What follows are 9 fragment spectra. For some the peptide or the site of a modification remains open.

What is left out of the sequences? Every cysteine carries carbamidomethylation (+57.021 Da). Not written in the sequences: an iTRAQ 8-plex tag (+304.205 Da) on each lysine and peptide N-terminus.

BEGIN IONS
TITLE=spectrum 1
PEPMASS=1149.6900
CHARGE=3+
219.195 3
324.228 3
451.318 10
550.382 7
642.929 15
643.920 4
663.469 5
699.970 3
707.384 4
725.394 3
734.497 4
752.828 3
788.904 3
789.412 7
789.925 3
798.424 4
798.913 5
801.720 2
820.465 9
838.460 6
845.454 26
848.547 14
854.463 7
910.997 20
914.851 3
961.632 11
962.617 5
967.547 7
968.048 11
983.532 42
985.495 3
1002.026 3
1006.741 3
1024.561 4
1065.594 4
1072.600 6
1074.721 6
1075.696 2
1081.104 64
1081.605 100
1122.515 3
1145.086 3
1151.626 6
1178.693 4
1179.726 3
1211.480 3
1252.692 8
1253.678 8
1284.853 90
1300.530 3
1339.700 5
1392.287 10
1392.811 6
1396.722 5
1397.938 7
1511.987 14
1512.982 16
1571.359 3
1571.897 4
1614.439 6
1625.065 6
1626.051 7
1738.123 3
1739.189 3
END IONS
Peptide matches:
  TATELYPATSGPTLLLNLPILLNALVK as its M+2 isotope | 98%
Molecular formula: C146[13C]14H270N36[15N]2O44
Monoisotopic mass: 3444.0469 Da
Backbone bonds with an ion: 18 of 26
Residues whose order the peaks leave open: T1-E4, P7-A8, T9-S10, P12-L14, P19-I20
Matched peaks:
451.318: y1
550.382: y2
663.469: y3
734.497: y4
848.547: y5
961.632: y6
1074.721: y7
1284.853: y9
642.929: y9^2+
1397.938: y10
1511.987: y11
1625.065: y12
1738.123: y13
707.384: b4
820.465: b5
983.532: b6
1151.626: b8
1339.700: b10
1396.722: b11
324.228: internal LPI
1512.982: y11 isotope

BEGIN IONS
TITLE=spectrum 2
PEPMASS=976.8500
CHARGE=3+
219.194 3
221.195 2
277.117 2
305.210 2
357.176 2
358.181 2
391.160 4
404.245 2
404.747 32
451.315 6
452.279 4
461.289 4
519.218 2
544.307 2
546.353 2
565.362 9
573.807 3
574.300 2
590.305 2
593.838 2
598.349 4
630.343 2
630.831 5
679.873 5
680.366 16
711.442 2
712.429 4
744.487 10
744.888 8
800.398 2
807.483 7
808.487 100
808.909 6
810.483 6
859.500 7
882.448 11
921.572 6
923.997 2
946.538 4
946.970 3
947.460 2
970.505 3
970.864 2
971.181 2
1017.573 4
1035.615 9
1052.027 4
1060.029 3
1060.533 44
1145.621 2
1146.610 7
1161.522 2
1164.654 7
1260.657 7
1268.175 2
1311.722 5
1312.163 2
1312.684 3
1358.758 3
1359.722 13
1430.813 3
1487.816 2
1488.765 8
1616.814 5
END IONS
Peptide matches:
  FIFFSAQ[Deamidated]NVEQFENIPLM[Oxidation]K as its M+1 isotope | 75%
  FIFFSAQN[Deamidated]VEQFENIPLM[Oxidation]K as its M+1 isotope | 15%
Matched peaks for the first candidate:
451.315: y1
598.349: y2
711.442: y3
808.487: y4
404.747: y4^2+
921.572: y5
461.289: y5^2+
1035.615: y6
1164.654: y7
1311.722: y8
452.279: b1
565.362: b2
712.429: b3
859.500: b4
946.538: b5
1017.573: b6
1146.610: b7
1260.657: b8
1359.722: b9
1488.765: b10
1616.814: b11
744.487: y4-CH4SO
970.505: precursor-H2O^3+
277.117: internal FE
357.176: internal VEQ
358.181: internal PLM[Oxidation]
391.160: internal FEN
519.218: internal QFEN
305.210: whole tag

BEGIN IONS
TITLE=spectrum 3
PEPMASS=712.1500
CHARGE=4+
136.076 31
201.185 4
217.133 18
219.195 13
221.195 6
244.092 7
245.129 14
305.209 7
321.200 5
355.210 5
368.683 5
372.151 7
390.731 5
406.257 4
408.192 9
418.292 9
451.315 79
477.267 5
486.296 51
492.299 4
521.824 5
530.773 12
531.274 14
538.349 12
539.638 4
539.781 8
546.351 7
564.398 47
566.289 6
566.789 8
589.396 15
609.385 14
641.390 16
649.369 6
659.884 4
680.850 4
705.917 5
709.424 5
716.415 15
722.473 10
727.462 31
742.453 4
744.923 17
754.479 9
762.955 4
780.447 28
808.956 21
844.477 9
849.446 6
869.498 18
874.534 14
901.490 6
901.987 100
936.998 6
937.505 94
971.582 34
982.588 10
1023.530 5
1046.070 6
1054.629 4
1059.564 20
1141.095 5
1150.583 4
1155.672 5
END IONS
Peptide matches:
  LGAYAPVRDALGAGADAPFYLK as its M+1 isotope | 99%
Molecular formula: C118[13C]14H206N32[15N]2O35
Monoisotopic mass: 2843.5795 Da
Backbone bonds with an ion: 15 of 21
Residues whose order the peaks leave open: G2-A3, P6-A10, A13-G14
Matched peaks:
451.315: y1
564.398: y2
727.462: y3
874.534: y4
971.582: y5
486.296: y5^2+
521.824: y6^2+
418.292: b1
546.351: b3
709.424: b4
780.447: b5
659.884: b10^2+
716.415: b11^2+
744.923: b12^2+
808.956: b14^2+
844.477: b15^2+
901.987: b16^2+
937.505: b17^2+
1059.564: b19^2+
1141.095: b20^2+
217.133: internal PF-CO
244.092: internal GAD
245.129: internal PF
408.192: internal PFY
136.076: immonium Y
305.209: whole tag

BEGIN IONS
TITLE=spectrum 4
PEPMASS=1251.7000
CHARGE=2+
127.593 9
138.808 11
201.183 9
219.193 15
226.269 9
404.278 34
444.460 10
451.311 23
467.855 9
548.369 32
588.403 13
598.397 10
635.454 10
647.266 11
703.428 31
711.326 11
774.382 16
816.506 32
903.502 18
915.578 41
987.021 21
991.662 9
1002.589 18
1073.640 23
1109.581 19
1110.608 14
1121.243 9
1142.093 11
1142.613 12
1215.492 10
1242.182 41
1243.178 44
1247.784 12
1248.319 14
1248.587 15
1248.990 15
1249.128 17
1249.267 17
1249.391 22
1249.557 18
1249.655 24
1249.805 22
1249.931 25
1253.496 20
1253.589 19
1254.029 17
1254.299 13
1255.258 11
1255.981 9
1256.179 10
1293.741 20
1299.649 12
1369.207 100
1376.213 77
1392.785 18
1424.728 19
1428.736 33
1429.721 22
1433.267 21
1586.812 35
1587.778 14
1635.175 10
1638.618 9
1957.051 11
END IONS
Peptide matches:
  VLADIVSAGYVLTEDAEK as its M+1 isotope | 99%
Molecular formula: C98[13C]14H185N25[15N]2O36
Monoisotopic mass: 2500.3886 Da
Backbone bonds with an ion: 10 of 17
Residues whose order the peaks leave open: L2-A3, G9-Y10, L12-E17
Matched peaks:
451.311: y1
1109.581: y7
1428.736: y10
1586.812: y12
404.278: b1
588.403: b3
703.428: b4
816.506: b5
915.578: b6
1002.589: b7
1073.640: b8
1293.741: b10
1392.785: b11
1242.182: precursor-H2O^2+

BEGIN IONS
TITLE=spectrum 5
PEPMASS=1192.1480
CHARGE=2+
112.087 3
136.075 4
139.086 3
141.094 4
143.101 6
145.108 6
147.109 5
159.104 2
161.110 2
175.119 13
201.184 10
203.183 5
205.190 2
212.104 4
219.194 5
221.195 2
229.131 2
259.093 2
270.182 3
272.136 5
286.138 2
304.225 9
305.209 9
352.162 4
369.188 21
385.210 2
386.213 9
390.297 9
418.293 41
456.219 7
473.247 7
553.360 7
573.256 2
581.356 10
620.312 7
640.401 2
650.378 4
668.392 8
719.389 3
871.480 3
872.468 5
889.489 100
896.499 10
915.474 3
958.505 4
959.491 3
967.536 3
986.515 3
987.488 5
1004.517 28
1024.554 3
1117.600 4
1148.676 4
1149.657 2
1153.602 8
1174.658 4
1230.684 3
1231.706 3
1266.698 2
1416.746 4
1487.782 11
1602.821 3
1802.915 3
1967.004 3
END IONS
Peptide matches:
  LYSLDAGEIIN[Deamidated]GLVFSPNR | 99%
Molecular formula: C101[13C]7H171N26[15N]O33
Monoisotopic mass: 2382.2738 Da
Backbone bonds with an ion: 16 of 18
Residues whose order the peaks leave open: G12-L13, P17-N18
Matched peaks:
175.119: y1
386.213: y3
473.247: y4
620.312: y5
719.389: y6
889.489: y8
1004.517: y9
1117.600: y10
1230.684: y11
1416.746: y13
1487.782: y14
1602.821: y15
1802.915: y17
418.293: b1
581.356: b2
668.392: b3
896.499: b5
967.536: b6
1024.554: b7
1153.602: b8
1266.698: b9
272.136: y2-NH3
369.188: y3-NH3
456.219: y4-NH3
871.480: y8-H2O
872.468: y8-NH3
986.515: y9-H2O
987.488: y9-NH3
650.378: b3-H2O
390.297: a1
553.360: a2
640.401: a3
212.104: internal PN
270.182: internal GLV
286.138: internal IN[Deamidated]G
385.210: internal N[Deamidated]GLV
112.087: immonium R-NH3
136.075: immonium Y

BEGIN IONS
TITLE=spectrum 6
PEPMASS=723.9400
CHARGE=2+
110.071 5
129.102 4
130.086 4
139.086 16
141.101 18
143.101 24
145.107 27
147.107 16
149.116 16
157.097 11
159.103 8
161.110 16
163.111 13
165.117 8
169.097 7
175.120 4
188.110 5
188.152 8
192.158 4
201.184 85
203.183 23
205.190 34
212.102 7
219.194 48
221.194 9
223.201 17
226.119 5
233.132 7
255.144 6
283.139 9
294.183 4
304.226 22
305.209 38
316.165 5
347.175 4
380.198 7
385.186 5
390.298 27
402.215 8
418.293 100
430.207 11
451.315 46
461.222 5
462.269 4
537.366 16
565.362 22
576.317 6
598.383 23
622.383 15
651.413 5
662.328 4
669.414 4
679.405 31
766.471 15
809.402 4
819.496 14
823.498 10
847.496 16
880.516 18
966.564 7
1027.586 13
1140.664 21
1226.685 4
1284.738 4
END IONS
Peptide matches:
  LFGGPAFK as its M+2 isotope | 99%
Molecular formula: C56[13C]14H109N15[15N]2O15
Monoisotopic mass: 1443.8699 Da
Backbone bonds with an ion: 7 of 7
Residues whose order the peaks leave open: none
Matched peaks:
451.315: y1
598.383: y2
669.414: y3
766.471: y4
823.498: y5
880.516: y6
1027.586: y7
418.293: b1
565.362: b2
622.383: b3
679.405: b4
847.496: b6
651.413: y3-H2O
390.298: a1
537.366: a2
819.496: a6
212.102: internal GGP
226.119: internal GPA
283.139: internal GGPA
316.165: internal PAF
305.209: whole tag

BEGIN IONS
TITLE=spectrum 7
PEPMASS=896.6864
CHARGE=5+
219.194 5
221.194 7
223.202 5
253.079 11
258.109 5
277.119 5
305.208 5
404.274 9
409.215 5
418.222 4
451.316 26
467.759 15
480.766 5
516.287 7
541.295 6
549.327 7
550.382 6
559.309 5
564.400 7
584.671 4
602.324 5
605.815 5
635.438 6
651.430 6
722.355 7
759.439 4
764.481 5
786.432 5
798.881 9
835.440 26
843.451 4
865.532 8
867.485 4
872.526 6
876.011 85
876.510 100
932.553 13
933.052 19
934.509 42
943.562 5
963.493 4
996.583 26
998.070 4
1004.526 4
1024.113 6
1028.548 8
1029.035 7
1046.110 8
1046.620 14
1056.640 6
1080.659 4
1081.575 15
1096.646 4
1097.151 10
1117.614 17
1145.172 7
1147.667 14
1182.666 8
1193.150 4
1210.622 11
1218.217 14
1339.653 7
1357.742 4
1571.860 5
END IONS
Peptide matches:
  SEGGSIVFQ[Deamidated]EQEGIDYAATTVQLPGGERVPFLFTVK | 85%
Molecular formula: C189[13C]14H316N48[15N]2O63
Monoisotopic mass: 4478.3471 Da
Backbone bonds with an ion: 16 of 35
Residues whose order the peaks leave open: S1-S5, Q11-Y16, A18-T19, P24-F33
Matched peaks:
451.316: y1
550.382: y2
651.430: y3
876.011: y13^2+
932.553: y14^2+
996.583: y15^2+
1046.110: y16^2+
1096.646: y17^2+
1182.666: y19^2+
1218.217: y20^2+
722.355: b5
835.440: b6
934.509: b7
1081.575: b8
1210.622: b9
1339.653: b10
867.485: y13-NH3^2+
258.109: internal EQ
277.119: internal FQ[Deamidated]
305.208: whole tag
876.510: y13^2+ isotope
933.052: y14^2+ isotope
1046.620: y16^2+ isotope
1097.151: y17^2+ isotope

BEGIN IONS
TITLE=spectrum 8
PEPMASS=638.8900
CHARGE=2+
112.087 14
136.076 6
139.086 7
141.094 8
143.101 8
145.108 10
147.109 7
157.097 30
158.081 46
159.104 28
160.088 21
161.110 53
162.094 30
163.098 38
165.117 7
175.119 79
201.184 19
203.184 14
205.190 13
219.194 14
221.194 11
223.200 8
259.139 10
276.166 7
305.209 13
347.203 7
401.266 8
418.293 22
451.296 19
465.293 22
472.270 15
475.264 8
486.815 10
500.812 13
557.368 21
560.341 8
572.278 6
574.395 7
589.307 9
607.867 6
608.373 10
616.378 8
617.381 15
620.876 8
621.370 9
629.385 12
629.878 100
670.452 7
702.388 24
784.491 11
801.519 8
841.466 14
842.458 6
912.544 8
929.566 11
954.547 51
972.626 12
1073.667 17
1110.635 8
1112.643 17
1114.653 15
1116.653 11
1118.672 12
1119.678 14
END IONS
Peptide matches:
  LRLNQATR as its M+1 isotope | 99%
Molecular formula: C47[13C]7H98N19[15N]O15
Monoisotopic mass: 1274.7726 Da
Backbone bonds with an ion: 7 of 7
Residues whose order the peaks leave open: none
Matched peaks:
175.119: y1
276.166: y2
347.203: y3
475.264: y4
589.307: y5
702.388: y6
418.293: b1
574.395: b2
801.519: b4
401.266: b4^2+
929.566: b5
465.293: b5^2+
500.812: b6^2+
259.139: y2-NH3
572.278: y5-NH3
841.466: y7-NH3
557.368: b2-NH3
670.452: b3-NH3
784.491: b4-NH3
912.544: b5-NH3
629.385: precursor-H2O^2+
629.878: precursor-NH3^2+
112.087: immonium R-NH3

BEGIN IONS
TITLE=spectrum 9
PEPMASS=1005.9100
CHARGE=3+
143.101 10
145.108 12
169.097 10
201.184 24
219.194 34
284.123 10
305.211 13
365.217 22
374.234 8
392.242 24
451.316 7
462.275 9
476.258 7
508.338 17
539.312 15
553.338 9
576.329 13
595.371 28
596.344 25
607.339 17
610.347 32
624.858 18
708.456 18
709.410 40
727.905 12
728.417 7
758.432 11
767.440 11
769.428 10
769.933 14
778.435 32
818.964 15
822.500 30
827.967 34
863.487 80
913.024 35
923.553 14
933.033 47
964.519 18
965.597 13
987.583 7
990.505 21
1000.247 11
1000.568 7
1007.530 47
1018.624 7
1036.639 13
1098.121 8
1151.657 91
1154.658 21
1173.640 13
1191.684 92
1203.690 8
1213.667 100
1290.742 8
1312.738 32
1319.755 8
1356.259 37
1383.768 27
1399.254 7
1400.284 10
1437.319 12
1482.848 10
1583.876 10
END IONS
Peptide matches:
  SFAVLTLDPALTVAVPEGTVISGK with a sodium ion in place of a proton (+21.982 Da) (unlocalised) | 90%
Matched peaks:
451.316: y1
508.338: y2
595.371: y3
708.456: y4
965.597: y7
1213.667: y9
607.339: y9^2+
1312.738: y10
1383.768: y11
1482.848: y12
1583.876: y13
933.033: y16^2+
1203.690: y21^2+
392.242: b1
539.312: b2
610.347: b3
709.410: b4
822.500: b5
923.553: b6
1036.639: b7
1151.657: b8
1319.755: b10
1018.624: b7-H2O
1000.247: precursor-NH3^3+
169.097: internal PA
284.123: internal DPA
305.211: whole tag

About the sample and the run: The material is from Phaeodactylum tricornutum. The peptides come from proteins digested with trypsin. Instrument for these spectra: LTQ Orbitrap Velos.